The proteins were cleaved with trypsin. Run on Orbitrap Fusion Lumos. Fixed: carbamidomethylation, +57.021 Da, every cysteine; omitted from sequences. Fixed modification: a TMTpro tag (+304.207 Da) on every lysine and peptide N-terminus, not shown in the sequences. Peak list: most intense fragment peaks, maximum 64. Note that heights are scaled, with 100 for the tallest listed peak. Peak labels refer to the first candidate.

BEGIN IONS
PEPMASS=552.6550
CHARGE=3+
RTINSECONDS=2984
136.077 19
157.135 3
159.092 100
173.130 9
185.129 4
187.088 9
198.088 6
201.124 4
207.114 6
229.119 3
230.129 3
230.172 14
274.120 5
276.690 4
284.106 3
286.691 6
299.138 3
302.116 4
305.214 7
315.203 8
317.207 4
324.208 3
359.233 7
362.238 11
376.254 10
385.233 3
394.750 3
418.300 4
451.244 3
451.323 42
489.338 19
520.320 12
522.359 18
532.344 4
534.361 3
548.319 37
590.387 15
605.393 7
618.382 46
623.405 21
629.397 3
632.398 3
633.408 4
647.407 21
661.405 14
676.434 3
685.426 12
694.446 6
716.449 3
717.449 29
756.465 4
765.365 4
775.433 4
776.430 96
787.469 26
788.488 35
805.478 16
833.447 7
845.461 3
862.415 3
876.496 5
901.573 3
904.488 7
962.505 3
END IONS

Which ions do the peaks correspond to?
159.092 (Imm-W), 201.124 (internal ID-CO), 229.119 (internal ID), 274.120 (internal DW-CO), 276.690 (y(2)^2), 302.116 (internal DW), 305.214 (intact tag), 362.238 (b(1)), 451.323 (y(1)), 520.320 (a(2)), 534.361 (y(2)-H2O), 548.319 (b(2)), 605.393 (y(3)-H2O), 623.405 (y(3)), 633.408 (a(3)), 661.405 (b(3)), 676.434 (y(4)-H2O), 694.446 (y(4)), 776.430 (b(4)), 962.505 (b(5))

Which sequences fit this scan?
- GWIDWAATK (almost certain)
Probable second peptide in the scan: LAEVALAYAK/3 at m/z 553.01, with 489.338 (b(2)), 522.359 (y(2)), 618.382 (b(3)), 685.426 (y(3)), 717.449 (b(4)), 756.465 (y(4)), 788.488 (b(5)), 901.573 (b(6))